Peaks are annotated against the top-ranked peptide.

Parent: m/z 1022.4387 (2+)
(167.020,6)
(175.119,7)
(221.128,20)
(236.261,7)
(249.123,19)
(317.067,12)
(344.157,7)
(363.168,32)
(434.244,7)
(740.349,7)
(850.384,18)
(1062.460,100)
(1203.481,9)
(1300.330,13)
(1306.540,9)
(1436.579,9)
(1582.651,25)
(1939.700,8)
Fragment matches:
ion	m/z
y1+ +R	175.119
y7+	850.384
y9+ +PD	1062.460
y11+ +ED	1306.540
y13+ +FE	1582.651
b2+ +TF	249.123
b3+ +N	363.168
a2+	221.128
Possible sequences:
* TFNVFEEDPDFENNNGR | 0.90
Mods: none; Chemical formula: C88H122N24O33; Calculated monoisotopic mass: 2042.8606 Da; Error: +1.1 ppm; Bonds covered: 7 of 16; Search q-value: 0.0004; Stretches of unproven order: T1-F2, F5-E6, E7-D8, P9-D10, F11-G16

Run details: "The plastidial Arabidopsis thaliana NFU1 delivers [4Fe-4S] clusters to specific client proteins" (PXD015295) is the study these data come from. Source species: Arabidopsis thaliana. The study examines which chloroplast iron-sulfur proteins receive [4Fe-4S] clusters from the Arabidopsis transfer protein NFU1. Sample details: material: seedlings; time: 14 days; extract: anti-GFP co-immunoprecipitate. The protease here was trypsin. For these measurements the instrument was Q Exactive. These are deconvoluted peaks, so an ion of higher charge, the precursor included, can appear at its 1+ m/z.